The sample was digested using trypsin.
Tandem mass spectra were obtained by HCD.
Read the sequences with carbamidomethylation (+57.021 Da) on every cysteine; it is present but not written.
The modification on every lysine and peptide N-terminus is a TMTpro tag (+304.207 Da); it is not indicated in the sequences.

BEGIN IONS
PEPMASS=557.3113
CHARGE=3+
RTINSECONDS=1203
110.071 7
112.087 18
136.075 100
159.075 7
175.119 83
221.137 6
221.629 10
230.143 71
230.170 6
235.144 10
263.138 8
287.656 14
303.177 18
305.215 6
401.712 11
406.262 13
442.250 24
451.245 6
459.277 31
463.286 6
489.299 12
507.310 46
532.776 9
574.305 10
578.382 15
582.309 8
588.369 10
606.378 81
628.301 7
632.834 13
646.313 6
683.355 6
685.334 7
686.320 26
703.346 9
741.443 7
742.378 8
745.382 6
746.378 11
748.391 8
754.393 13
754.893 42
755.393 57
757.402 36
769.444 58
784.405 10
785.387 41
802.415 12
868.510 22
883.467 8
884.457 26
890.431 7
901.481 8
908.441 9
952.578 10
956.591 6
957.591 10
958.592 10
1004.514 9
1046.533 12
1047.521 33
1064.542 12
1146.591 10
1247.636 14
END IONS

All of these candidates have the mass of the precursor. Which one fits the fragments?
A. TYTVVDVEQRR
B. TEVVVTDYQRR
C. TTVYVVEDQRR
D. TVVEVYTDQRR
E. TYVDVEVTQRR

C, which is TTVYVVEDQRR. Matched b and y ions stand at 11 for A, 5 for B, 19 for C, 7 for D and 5 for E.

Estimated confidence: firm
Fragment assignments: immonium Y 136.075, y1 175.119, b3 606.378, y3^2+ 230.143, b4 769.444, b2 507.310, y6-NH3 785.387, y8-NH3 1047.521, y3 459.277, y7-NH3 884.457, y5-NH3 686.320, y3-NH3 442.250, b5 868.510, immonium R-NH3 112.087, a3 578.382, y10-NH3 1247.636, y4^2+ 287.656, y10^2+ 632.834, b1 406.262, y8 1064.542, b2-H2O 489.299, y6 802.415, y8-H2O 1046.533, y6^2+ 401.712, y4 574.305, internal-VY-CO 235.144, y3-NH3^2+ 221.629, y9-NH3 1146.591, y6-H2O 784.405, b3-H2O 588.369, y8^2+ 532.776, y5 703.346, internal-VY 263.138, y7 901.481, y7-H2O 883.467, y9^2+ 582.309, a4 741.443, y5-H2O 685.334, intact tag 305.215, y7^2+ 451.245